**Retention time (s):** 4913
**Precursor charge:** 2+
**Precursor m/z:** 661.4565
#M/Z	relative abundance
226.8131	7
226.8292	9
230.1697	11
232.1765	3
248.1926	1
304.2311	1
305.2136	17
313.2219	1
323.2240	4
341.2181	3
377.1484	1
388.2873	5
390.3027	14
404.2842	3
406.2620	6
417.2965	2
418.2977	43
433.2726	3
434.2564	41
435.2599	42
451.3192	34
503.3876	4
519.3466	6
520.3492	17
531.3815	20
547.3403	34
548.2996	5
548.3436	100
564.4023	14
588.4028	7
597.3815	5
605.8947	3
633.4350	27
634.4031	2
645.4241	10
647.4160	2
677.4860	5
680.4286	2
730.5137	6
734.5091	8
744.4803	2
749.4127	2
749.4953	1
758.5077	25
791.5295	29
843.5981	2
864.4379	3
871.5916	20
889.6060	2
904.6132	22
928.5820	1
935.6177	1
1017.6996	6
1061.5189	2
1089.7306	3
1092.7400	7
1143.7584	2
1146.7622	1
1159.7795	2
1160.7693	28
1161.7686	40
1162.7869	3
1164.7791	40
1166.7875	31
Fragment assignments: y1 +K[TMTpro] 451.3192; y2 +I 564.4023; y3 +L 677.4860; y4 +G 734.5091; y5 +G 791.5295; y6 +I 904.6132; b1 +[TMTpro]-L 418.2977; b2 +I 531.3815; b3 +G 588.4028; b4 +G 645.4241; b5 +L 758.5077; b6 +I 871.5916; a1 390.3027; a2 503.3876; a5 730.5137; a6 843.5981; internal IGGL 341.2181; intact tag 305.2136
ID: [TMTpro]-LIGGLIK[TMTpro]
Chance of being right: 85%
Lower-ranked matches: [TMTpro]-ILGGLLK[TMTpro] - 10%
PTMs: a TMTpro tag on the N-terminus and a TMTpro tag on K7
Calculated monoisotopic mass: 1320.8990 Da
Share of listed intensity explained: 35%
Backbone bonds with an ion: 6 of 6
Protein: Large ribosomal subunit protein bL20 (rplT, Q6MMK3)
Protein positions: 79-85
Organism: Bdellovibrio bacteriovorus
Measured neutral mass: 1320.898 Da

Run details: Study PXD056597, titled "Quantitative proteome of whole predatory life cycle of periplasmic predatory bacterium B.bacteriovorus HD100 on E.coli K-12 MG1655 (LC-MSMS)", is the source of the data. In terms of species, the sample is from Bdellovibrio bacteriovorus HD100. Experimental condition: strain: HD100 and K-12 MG1655; material: cell pellet; genotype: wild type; medium: Ca/HEPES buffer. The protein sample was treated with trypsin for digestion. The data come from Orbitrap Fusion Lumos.